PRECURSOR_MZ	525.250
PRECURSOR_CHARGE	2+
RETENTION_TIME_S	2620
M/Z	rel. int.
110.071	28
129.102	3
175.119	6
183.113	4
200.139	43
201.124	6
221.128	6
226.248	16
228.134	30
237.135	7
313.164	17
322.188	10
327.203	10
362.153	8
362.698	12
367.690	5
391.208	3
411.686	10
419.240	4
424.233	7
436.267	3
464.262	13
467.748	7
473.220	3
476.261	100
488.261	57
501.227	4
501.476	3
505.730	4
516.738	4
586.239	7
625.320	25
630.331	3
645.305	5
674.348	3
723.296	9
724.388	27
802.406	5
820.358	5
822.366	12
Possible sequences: {"NIVHPS(+79.97)FR": 0.99}
Modifications: phosphorylation on S6
Chemical formula: C44H69N14O14P
Calculated mass: 1048.4855 Da
Explained intensity: 84%
Bonds covered: 5 of 7
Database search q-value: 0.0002
Marked peaks: 476.261 = prec-H3PO4++, 488.261 = y4-H3PO4+, 200.139 = a2+, 228.134 = b2+, 110.071 = imm(H), 724.388 = y6-H3PO4+, 625.320 = y5-H3PO4+, 313.164 = y5-H3PO4++, 464.262 = b4+, 362.698 = y6-H3PO4++, 822.366 = y6+, 327.203 = b3+, 411.686 = y6++, 322.188 = y2+, 723.296 = y5+, 362.153 = y5++, 586.239 = y4+, 237.135 = int. VH, 175.119 = y1+, 419.240 = y7-H3PO4++, 516.738 = prec-NH3++, 436.267 = a4+, 630.331 = b6-H3PO4+, 391.208 = y3-H3PO4+

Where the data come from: Sample organism: Arabidopsis thaliana. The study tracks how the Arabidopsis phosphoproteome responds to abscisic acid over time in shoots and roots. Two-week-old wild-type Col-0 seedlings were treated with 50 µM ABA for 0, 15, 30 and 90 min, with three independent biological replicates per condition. Recorded for this sample: strain: Col-0; genotype: wild type; material: root; treatment: abscisic acid (ABA); dose: 50 µM; time: 0 min; extract: phosphopeptide enrichment (HAMMOC). The digestion used trypsin. Setup: Q Exactive, HCD.